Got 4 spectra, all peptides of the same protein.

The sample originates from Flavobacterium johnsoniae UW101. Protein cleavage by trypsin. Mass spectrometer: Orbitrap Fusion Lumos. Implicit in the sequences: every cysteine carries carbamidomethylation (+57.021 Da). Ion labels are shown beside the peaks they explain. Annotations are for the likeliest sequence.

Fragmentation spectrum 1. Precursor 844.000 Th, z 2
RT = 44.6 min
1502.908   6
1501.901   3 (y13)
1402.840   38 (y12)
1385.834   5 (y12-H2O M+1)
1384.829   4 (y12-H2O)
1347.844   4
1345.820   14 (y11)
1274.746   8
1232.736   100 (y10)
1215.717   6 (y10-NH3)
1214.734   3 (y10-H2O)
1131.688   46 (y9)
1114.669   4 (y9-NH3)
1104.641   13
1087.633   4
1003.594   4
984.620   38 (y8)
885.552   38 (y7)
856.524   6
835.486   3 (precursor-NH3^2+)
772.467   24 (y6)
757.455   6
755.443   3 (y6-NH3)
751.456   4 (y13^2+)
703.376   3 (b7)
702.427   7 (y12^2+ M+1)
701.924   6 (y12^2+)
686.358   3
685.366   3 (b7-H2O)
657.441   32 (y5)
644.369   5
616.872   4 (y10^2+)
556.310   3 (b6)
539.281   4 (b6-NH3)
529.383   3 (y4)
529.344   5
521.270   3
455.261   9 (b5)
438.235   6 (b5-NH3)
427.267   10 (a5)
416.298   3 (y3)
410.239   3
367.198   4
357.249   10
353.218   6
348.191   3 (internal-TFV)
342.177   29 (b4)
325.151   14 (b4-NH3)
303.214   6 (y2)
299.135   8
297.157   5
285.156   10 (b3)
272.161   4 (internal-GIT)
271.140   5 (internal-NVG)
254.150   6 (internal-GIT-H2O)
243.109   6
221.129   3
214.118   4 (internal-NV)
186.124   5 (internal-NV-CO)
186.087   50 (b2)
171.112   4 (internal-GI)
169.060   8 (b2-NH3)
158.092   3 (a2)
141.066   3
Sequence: ANVGITFVLDQIIRK, 98%

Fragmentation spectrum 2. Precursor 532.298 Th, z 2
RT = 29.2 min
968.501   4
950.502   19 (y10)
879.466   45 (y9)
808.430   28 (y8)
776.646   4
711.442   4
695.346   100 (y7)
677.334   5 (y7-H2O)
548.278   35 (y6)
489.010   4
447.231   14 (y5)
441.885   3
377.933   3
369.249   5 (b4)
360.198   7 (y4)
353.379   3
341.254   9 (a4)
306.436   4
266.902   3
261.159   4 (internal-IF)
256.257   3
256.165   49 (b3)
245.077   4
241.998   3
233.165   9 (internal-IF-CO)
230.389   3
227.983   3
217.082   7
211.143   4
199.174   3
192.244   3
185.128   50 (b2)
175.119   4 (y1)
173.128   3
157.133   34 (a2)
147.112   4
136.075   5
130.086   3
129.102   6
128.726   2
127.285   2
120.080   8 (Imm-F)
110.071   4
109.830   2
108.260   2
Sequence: IAAIFTSGGAR, 99%

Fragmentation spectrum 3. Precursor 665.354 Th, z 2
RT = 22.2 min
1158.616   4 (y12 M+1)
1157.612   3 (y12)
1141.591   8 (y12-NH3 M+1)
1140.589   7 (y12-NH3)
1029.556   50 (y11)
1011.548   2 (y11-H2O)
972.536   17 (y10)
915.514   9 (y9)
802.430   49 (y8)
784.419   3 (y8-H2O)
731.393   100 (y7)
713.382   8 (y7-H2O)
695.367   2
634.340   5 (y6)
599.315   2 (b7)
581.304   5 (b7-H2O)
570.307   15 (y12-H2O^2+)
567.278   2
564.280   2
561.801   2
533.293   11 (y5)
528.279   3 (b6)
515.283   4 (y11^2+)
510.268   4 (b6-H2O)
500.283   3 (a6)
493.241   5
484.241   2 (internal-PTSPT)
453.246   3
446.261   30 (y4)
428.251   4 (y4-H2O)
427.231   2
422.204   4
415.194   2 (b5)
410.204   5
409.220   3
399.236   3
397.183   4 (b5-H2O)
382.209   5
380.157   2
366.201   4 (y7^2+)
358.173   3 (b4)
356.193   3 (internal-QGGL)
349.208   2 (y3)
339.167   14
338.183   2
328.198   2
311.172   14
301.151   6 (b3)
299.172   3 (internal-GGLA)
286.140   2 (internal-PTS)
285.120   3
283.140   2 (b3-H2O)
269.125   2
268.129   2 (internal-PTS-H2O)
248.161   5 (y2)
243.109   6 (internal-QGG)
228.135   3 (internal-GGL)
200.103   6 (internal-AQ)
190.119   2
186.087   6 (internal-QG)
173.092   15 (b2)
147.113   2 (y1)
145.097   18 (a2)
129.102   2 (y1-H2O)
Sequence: TAQGGLAPTSPTTK, 99%

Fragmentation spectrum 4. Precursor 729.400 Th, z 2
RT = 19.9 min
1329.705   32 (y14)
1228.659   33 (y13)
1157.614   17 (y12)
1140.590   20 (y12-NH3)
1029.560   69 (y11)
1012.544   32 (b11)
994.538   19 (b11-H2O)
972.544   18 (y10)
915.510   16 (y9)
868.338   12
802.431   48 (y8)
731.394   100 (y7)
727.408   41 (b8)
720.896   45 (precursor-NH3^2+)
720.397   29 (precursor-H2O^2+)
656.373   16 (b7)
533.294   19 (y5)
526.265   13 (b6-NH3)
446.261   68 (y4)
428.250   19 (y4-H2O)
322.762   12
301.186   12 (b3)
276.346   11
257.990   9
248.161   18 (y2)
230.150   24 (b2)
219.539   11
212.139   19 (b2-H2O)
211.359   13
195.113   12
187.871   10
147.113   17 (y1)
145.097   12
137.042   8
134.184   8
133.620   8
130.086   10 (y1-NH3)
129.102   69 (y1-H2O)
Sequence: KTAQGGLAPTSPTTK, 99%

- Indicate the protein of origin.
  Peptidase subfamily M43A (Fjoh_4597, A5FB17).

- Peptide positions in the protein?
  ANVGITFVLDQIIRK (131-145), KTAQGGLAPTSPTTK (160-174), TAQGGLAPTSPTTK (161-174), IAAIFTSGGAR (302-312).

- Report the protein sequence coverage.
  Sequence coverage is 13% (41 of 318 residues).